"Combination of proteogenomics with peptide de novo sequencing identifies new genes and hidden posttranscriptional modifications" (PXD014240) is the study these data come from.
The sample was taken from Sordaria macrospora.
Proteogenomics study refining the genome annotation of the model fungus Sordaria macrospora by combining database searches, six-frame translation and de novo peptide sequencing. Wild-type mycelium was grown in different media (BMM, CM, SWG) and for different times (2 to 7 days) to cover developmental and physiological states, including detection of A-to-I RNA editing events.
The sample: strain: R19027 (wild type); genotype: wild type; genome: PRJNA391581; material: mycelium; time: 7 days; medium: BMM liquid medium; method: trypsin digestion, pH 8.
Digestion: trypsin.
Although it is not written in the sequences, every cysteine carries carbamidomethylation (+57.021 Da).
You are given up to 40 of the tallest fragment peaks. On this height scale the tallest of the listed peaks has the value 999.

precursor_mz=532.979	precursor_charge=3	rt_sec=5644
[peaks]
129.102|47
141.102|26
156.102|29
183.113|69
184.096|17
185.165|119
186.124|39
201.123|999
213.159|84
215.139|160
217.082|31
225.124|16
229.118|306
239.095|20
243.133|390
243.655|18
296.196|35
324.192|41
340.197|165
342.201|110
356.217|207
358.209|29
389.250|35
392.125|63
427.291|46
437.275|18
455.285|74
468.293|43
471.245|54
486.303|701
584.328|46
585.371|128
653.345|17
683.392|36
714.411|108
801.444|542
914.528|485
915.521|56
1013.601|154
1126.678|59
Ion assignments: 129.102 = y(1)-H2O+; 185.165 = internal-LV-CO; 186.124 = internal-GK; 201.123 = a(2)+; 213.159 = internal-LV; 215.139 = internal-LE-CO; 217.082 = internal-SE; 225.124 = internal-LE-H2O; 229.118 = b(2)+; 243.133 = internal-LE; 243.655 = y(5)++; 324.192 = b(3)-H2O+; 340.197 = internal-PGGK; 342.201 = b(3)+; 356.217 = internal-LLE; 389.250 = y(4)+; 455.285 = internal-LELV; 471.245 = b(4)+; 486.303 = y(5)+; 584.328 = b(5)+; 585.371 = y(6)+; 683.392 = b(6)+; 714.411 = y(7)+; 801.444 = y(8)+; 914.528 = y(9)+; 1013.601 = y(10)+; 1126.678 = y(11)+
Ranked matches: {"DLLELVLSEVPGGKK": 0.99}
PTMs: none
Calculated mass: 1595.9134 Da
Explained intensity: 92%
Bond coverage: 10 of 14
Source protein: AB hydrolase-1 domain-containing protein (SMACR_06471, A0A8S8ZKK3)
Position in protein: 125-139
Observed mass: 1595.915 Da
Order not fixed by the main ion series: D1-L2, G12-K15